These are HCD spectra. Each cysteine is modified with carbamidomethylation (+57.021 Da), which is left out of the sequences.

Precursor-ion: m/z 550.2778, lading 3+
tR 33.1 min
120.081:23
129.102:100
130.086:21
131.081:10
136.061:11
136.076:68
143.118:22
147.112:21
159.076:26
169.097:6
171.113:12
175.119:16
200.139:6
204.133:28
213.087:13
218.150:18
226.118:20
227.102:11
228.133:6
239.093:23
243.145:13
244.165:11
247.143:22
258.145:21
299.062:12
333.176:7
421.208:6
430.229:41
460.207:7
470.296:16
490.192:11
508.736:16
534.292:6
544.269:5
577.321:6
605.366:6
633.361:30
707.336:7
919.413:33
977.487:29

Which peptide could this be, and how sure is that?
- KELVYPPDYNPEGK: 0.99

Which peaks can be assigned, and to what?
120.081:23 [?]
129.102:100 [y1-H2O]
130.086:21 [y1-NH3]
131.081:10 [?]
136.061:11 [?]
136.076:68 [imm Y]
143.118:22 [?]
147.112:21 [y1]
159.076:26 [?]
169.097:6 [?]
171.113:12 [?]
175.119:16 [?]
200.139:6 [?]
204.133:28 [y2]
213.087:13 [int. PD]
218.150:18 [?]
226.118:20 [?]
227.102:11 [int. PE]
228.133:6 [?]
239.093:23 [?]
243.145:13 [?]
244.165:11 [?]
247.143:22 [?]
258.145:21 [b2]
299.062:12 [?]
333.176:7 [y3]
421.208:6 [?]
430.229:41 [y4]
460.207:7 [y8++]
470.296:16 [b4]
490.192:11 [int. PDYN]
508.736:16 [y9++]
534.292:6 [?]
544.269:5 [y5]
577.321:6 [?]
605.366:6 [a5]
633.361:30 [b5]
707.336:7 [y6]
919.413:33 [y8]
977.487:29 [?]

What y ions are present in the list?
y1, y2, y3, y4, y5, y6, y8 and y9.